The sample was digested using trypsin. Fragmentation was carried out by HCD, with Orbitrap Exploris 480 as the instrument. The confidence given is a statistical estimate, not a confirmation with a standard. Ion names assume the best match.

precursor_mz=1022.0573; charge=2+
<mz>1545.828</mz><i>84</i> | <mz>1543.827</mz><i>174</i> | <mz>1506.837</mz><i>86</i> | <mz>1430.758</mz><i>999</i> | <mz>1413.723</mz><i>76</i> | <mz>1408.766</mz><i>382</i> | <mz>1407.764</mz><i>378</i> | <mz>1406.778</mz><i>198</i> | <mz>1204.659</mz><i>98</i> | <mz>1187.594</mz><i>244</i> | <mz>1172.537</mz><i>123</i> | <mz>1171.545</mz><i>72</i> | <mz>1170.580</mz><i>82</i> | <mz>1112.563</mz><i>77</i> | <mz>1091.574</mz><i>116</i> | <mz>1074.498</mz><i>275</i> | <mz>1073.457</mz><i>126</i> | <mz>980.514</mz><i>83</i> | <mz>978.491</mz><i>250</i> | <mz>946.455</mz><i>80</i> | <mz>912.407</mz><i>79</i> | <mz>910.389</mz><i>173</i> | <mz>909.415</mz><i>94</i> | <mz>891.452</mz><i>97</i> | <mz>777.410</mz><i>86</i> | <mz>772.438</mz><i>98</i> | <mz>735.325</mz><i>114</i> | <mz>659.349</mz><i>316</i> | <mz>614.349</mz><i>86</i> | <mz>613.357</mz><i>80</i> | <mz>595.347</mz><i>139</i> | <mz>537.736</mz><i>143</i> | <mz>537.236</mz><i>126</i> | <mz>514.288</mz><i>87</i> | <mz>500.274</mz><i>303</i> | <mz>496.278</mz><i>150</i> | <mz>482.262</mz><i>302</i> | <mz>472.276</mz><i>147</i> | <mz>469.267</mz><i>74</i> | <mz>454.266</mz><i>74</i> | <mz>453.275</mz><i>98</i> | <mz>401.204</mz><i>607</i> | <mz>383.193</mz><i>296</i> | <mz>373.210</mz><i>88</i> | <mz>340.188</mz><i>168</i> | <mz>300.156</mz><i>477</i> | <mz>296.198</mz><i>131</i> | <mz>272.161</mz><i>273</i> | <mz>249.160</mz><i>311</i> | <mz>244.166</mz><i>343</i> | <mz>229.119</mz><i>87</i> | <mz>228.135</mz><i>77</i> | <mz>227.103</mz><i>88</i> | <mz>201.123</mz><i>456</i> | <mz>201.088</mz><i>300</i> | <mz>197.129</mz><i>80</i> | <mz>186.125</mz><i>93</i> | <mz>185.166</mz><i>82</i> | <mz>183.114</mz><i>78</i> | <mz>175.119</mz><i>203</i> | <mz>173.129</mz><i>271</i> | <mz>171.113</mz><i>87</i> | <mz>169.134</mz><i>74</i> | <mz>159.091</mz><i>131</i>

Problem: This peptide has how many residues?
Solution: 18 amino acid residues.

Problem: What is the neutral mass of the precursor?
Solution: By the relation M = (m/z − 1.00728) × 2, M is 2042.100 Da.

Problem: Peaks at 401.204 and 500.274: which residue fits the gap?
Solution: The peaks are 99.070 apart, matching valine (V) with residue mass 99.068.

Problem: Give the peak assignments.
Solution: 244.166 = y2 +PK, 614.349 = y5 +EQL, 777.410 = y6 +Y, 891.452 = y7 +N, 978.491 = y8 +S, 1091.574 = y9 +I, 1204.659 = y10 +L, 1430.758 = y12 +PE, 1543.827 = y13 +L, 201.123 = b2 +TV, 272.161 = b3 +A, 401.204 = b4 +E, 500.274 = b5 +V, 613.357 = b6 +L, 1413.723 = y12-NH3, 183.114 = b2-H2O, 383.193 = b4-H2O, 482.262 = b5-H2O, 595.347 = b6-H2O, 173.129 = a2, 373.210 = a4, 472.276 = a5, 171.113 = VA internal, 201.088 = AE internal, 227.103 = PE internal, 229.119 = EV internal, 300.156 = VAE internal, 340.188 = LPE internal, 453.275 = LPEL internal

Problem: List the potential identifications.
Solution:
* TVAEVLPELISNYEQLPK [99%]

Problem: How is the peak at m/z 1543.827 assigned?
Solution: m/z 1543.827 corresponds to y13, i.e. the last 13 residues (LPELISNYEQLPK), charge 1+.

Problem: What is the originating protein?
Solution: Prefoldin subunit 2 (101744616, A0A8R1WHI3), residues 72 to 89.